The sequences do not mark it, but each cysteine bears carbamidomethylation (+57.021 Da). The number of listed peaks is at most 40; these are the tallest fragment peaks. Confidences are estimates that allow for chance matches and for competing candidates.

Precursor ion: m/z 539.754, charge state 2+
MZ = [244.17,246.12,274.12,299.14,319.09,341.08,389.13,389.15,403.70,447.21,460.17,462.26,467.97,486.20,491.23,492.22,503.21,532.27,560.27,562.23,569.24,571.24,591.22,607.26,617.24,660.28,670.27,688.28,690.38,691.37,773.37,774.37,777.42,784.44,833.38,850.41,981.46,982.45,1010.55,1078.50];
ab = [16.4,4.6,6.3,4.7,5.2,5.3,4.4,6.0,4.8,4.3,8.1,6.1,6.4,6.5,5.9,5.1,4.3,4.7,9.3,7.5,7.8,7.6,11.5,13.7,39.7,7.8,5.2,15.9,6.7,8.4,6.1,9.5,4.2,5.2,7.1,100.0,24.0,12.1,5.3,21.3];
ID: PMCLDAFPK
Estimated probability: 0.99
Alternatives: none close
Mods: only the fixed ones
Formula: C48H75N11O13S2
Calculated mass: 1077.4987 Da
Explained intensity: 63%
Bond coverage: 6 of 8
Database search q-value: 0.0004
Source protein: Glutathione S-transferase class-mu 26 kDa isozyme (P08515)
Species: Schistosoma japonicum
Observed mass: 1077.493 Da
Termini: one end was not made by the enzyme
Explained peaks:
244.17: y2+
274.12: internal-CL
389.13: b3+
389.15: internal-CLD
462.26: y4+
491.23: y8++
560.27: y5-NH3+
617.24: b5+
660.28: a6+
670.27: b6-H2O+
688.28: b6+
690.38: y6+
833.38: y7-NH3+
850.41: y7+
981.46: y8+
1078.50: p+

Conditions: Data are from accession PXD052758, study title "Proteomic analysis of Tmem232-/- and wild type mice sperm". The sample is from Mus musculus. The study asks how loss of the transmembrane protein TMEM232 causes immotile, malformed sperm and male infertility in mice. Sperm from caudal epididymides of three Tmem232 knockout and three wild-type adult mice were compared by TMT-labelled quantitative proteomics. Proteins were proteolysed with trypsin. Recorded on timsTOF Pro. Fragment m/z values are singly charged equivalents where a charge could be assigned, and as recorded otherwise.